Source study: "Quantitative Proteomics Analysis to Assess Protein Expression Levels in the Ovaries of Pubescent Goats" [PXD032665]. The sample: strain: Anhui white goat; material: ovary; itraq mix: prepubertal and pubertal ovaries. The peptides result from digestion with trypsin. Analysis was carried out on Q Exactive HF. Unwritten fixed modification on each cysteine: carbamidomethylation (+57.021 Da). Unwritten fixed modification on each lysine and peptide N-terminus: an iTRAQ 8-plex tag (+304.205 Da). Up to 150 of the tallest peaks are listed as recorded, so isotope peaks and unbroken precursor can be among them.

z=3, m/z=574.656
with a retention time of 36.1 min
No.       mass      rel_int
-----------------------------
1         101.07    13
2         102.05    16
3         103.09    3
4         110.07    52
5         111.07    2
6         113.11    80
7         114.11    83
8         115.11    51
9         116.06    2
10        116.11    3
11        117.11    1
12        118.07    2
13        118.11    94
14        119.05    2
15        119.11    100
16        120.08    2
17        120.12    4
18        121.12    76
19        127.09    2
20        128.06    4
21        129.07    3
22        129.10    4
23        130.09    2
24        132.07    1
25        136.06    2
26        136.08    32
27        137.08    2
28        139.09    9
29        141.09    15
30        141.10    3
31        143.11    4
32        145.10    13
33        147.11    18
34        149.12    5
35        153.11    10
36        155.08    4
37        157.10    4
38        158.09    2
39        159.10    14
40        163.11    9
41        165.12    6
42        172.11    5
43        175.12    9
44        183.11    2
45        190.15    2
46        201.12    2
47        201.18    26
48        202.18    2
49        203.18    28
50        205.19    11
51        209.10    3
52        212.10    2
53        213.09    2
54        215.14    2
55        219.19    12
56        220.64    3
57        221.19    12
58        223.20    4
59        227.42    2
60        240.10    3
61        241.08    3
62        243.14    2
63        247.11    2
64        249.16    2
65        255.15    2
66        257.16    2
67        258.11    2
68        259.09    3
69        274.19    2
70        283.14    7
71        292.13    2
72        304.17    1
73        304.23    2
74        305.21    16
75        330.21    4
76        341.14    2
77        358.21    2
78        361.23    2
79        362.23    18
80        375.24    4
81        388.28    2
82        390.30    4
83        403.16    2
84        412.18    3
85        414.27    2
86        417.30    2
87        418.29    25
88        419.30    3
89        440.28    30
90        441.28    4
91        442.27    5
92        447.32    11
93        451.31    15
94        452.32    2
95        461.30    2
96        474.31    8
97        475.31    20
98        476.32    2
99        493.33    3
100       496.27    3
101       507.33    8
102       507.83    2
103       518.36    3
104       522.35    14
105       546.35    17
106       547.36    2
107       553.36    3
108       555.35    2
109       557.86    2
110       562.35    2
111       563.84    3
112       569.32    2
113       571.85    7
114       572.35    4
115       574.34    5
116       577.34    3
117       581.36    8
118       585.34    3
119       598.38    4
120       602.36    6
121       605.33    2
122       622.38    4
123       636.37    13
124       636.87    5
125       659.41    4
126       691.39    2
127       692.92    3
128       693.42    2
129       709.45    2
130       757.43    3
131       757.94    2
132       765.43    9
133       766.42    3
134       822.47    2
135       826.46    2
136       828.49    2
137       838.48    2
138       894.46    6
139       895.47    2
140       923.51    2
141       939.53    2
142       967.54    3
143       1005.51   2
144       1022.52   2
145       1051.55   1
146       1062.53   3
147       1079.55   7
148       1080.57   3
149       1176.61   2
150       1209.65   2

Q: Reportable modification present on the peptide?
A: None.

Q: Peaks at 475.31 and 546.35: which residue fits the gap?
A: It works out to 71.04, which fits alanine (A) (residue mass 71.04).

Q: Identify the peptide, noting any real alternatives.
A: GLAPGQEYQVTVR [99%]

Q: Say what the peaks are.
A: 101.07 = imm Q; 102.05 = imm E; 113.11 = reporter ion; 114.11 = reporter ion; 115.11 = reporter ion; 116.11 = reporter ion; 117.11 = reporter ion; 118.11 = reporter ion; 119.11 = reporter ion; 120.12 = reporter ion; 121.12 = reporter ion; 136.08 = imm Y; 137.08 = imm Y isotope; 158.09 = y1-NH3+; 175.12 = y1+; 257.16 = y2-NH3+; 274.19 = y2+; 283.14 = internal-PGQ; 358.21 = y3-NH3+; 362.23 = b1+; 375.24 = y3+; 412.18 = internal-PGQE; 447.32 = a2+; 474.31 = y4+; 475.31 = b2+; 476.32 = b2+ isotope; 518.36 = a3+; 546.35 = b3+; 547.36 = b3+ isotope; 585.34 = y5-NH3+; 602.36 = y5+; 765.43 = y6+; 766.42 = y6+ isotope; 828.49 = b6+; 894.46 = y7+; 895.47 = y7+ isotope; 939.53 = b7-H2O+; 1005.51 = y8-NH3+; 1022.52 = y8+; 1062.53 = y9-NH3+; 1079.55 = y9+; 1176.61 = y10+

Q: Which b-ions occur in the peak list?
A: b1, b2, b3 and b6.